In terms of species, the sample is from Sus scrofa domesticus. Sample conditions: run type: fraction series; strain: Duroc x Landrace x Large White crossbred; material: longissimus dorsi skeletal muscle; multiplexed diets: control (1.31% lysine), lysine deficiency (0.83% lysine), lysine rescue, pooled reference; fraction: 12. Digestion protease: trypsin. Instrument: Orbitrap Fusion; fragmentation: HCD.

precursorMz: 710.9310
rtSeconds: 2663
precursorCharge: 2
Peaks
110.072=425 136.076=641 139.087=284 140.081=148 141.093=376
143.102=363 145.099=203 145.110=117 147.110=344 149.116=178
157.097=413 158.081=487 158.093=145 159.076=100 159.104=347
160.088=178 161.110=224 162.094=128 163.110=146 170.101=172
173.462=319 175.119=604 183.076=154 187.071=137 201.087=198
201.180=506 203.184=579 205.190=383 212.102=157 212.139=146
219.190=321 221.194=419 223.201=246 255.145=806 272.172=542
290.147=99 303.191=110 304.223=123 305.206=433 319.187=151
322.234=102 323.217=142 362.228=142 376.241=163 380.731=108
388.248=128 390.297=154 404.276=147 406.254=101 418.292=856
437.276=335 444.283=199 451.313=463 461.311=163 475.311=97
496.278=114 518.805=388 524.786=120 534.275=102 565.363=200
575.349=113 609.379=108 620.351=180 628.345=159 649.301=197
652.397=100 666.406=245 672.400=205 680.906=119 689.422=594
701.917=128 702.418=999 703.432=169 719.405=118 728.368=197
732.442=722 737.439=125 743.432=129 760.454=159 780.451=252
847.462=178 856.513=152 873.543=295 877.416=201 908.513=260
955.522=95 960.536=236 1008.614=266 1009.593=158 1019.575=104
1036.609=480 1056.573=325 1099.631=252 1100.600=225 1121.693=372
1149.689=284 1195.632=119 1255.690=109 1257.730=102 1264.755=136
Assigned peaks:
Imm-Y: 136.076
y(1)-NH3: 158.093
y(1): 175.119
y(2)-NH3: 255.145
y(2): 272.172
b(4)(2+): 380.731
b(5)(2+): 437.276
b(1): 461.311
b(6)(2+): 518.805
b(7)(2+): 575.349
b(3)-NH3: 672.400
b(3): 689.422
prec-H2O(2+): 701.917
prec-NH3(2+): 702.418
y(6): 732.442
b(4)-NH3: 743.432
b(4): 760.454
y(7): 847.462
b(5)-NH3: 856.513
b(5): 873.543
y(8): 960.536
a(6): 1008.614
b(6)-NH3: 1019.575
b(6): 1036.609
a(7): 1121.693
b(7): 1149.689
Putative peptide: (itraq8)-RIDALYLPR (99%)
Precursor error: -2.1 ppm; Explained intensity: 36%; Bonds covered: 8 of 8; Residues whose order the peaks leave open: none